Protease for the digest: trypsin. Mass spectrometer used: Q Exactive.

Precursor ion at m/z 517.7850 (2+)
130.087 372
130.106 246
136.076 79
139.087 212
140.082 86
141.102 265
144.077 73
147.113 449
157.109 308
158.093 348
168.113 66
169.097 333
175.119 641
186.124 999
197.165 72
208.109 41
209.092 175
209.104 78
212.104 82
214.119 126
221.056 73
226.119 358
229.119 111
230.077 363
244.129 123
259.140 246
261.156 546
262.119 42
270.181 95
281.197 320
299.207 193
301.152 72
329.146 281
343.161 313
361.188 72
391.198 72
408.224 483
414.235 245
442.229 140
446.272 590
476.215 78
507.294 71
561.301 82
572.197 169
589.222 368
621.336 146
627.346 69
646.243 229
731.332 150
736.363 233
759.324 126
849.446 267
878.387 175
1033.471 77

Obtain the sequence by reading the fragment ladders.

Neutral mass 1033.555 Da (precursor m/z 517.7850, 2+).

y ladder, starting at 19.018 for water plus a proton, read from the C-terminus:
y1 147.113: +128.095 = K
y2 261.156: +114.043 = N
y3 408.224: +147.068 = F
y4 507.294: +99.070 = V
y5 621.336: +114.042 = N
y6 736.363: +115.027 = D
y7 849.446: +113.083 = L/I
Gap from the last y ion to MH+: 185.12 = a mass that would fit G + K

b ladder (N-terminus first), start = proton (1.007):
b2 186.124: +185.117 = a mass that would fit G + K
b3 299.207: +113.083 = L/I
b4 414.235: +115.028 = D
b6 627.346: +213.111 = a mass that would fit G + R, or N + V
MH+ - H2O - last b ion: 389.21 = residues not identified by this step

Combined: [185.117 Da]LDNVFNK. These steps give only the mass of each gap. Leu and Ile weigh the same, so both are written L.

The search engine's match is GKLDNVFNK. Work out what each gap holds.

GK accounts for the 185.117 gap (calc. 185.116).
Whole peptide: calculated 1033.556 Da, measured 1033.555.

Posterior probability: 0.99
Assignments:
- y1, 147.113
- y2, 261.156
- y3, 408.224
- y4, 507.294
- y5, 621.336
- y6, 736.363
- y7, 849.446
- b2, 186.124
- b3, 299.207
- b4, 414.235
- b6, 627.346
- y1-NH3, 130.087
- y2-NH3, 244.129
- y3-NH3, 391.198
- b2-H2O, 168.113
- b2-NH3, 169.097
- b3-H2O, 281.197
- int NV, 214.119
- int LD, 229.119
- int DN, 230.077
- int FN, 262.119
- int DNV, 329.146
- int LDN, 343.161
- int NVF, 361.188
- int LDNV, 442.229
- int DNVF, 476.215